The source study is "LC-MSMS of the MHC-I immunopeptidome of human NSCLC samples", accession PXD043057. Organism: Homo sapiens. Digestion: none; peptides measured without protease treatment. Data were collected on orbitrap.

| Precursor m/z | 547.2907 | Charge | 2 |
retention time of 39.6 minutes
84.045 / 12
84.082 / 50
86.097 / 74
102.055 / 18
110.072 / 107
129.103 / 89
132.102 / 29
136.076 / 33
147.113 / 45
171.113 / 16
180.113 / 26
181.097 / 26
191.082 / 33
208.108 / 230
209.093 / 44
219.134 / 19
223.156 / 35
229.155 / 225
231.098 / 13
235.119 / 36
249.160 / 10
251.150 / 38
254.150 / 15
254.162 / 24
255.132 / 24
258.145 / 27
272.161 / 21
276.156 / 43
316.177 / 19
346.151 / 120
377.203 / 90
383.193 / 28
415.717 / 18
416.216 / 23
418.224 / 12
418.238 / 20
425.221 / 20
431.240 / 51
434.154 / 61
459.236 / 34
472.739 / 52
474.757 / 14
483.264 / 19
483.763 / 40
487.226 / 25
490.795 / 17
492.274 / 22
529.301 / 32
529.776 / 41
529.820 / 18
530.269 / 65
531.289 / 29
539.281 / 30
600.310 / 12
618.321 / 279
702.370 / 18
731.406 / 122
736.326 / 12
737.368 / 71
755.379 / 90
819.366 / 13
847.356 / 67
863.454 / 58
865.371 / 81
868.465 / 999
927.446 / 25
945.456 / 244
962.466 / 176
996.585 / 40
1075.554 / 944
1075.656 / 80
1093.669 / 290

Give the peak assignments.
mz,ion
132.102,y1+
531.289,y4+
618.321,y5+
731.406,y6+
868.465,y7+
483.264,y8++
600.310,y5-H2O+
208.108,b2-H2O+
209.093,b2-NH3+
346.151,b3-NH3+
459.236,b4-NH3+
702.370,b6-NH3+
415.717,b7-NH3++
945.456,b8-NH3+
472.739,b8-H2O++
223.156,internal HL-CO
235.119,internal PH
251.150,internal HL
487.226,internal SRQD
84.045,imm. Q-NH3
86.097,imm. L/I
110.072,imm. H

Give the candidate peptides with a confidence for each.
QPHLSRQDL, probability 99%

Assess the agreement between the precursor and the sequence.
That is an error of -0.7 ppm, since the calculated m/z is 547.2911.

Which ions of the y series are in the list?
y1, y4, y5, y6, y7 and y8.

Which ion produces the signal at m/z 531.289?
The peak at m/z 531.289 is the ion y4+, which here means the last 4 residues (RQDL), charge 1+.